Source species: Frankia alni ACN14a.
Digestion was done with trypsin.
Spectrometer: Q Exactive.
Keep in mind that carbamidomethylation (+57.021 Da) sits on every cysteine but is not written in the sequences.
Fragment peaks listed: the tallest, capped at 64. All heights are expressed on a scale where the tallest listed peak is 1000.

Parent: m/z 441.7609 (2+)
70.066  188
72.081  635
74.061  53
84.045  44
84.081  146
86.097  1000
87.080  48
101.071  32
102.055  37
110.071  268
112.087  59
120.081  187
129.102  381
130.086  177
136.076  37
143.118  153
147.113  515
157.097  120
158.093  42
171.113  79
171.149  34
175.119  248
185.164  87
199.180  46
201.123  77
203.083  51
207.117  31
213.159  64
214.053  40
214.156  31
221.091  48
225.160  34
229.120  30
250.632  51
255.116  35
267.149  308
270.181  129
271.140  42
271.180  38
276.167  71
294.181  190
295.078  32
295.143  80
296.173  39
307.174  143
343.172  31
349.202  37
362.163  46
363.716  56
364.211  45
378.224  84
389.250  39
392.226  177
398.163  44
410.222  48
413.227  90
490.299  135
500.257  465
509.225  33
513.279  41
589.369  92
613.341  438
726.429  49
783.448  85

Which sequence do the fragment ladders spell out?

Since the precursor at m/z 441.7609 has charge 2+, its neutral mass is 881.507 Da.

We read the y series from the C-terminus, starting from water plus a proton (19.018):
y1 175.119: +156.101 = R
y2 276.167: +101.048 = T
y3 413.227: +137.060 = H
y4 500.257: +87.030 = S
y5 613.341: +113.084 = L/I
y6 726.429: +113.088 = L/I
y7 783.448: +57.019 = G
Final y -> MH+: 99.07 = V

b series, N-terminal end first, starting from the mass of a proton (1.007):
b? 157.097: +156.090 = a mass that would fit R, or G + V
b? 270.181: +113.084 = L/I

Peptide match VGILSHTR; calc. mass 881.508 Da. The mass differences alone cannot distinguish L from I.

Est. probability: 0.99
Fragment assignments: 72.081 imm V | 74.061 imm T | 86.097 imm L/I | 110.071 imm H | 112.087 imm R-NH3 | 129.102 a2 | 143.118 internal GI-CO | 157.097 b2 | 158.093 y1-NH3 | 171.113 internal GI | 175.119 y1 | 201.123 internal LS | 250.632 y4^2 | 270.181 b3 | 276.167 y2 | 307.174 y5^2 | 363.716 y6^2 | 392.226 y7^2 | 413.227 y3 | 500.257 y4 | 613.341 y5 | 726.429 y6 | 783.448 y7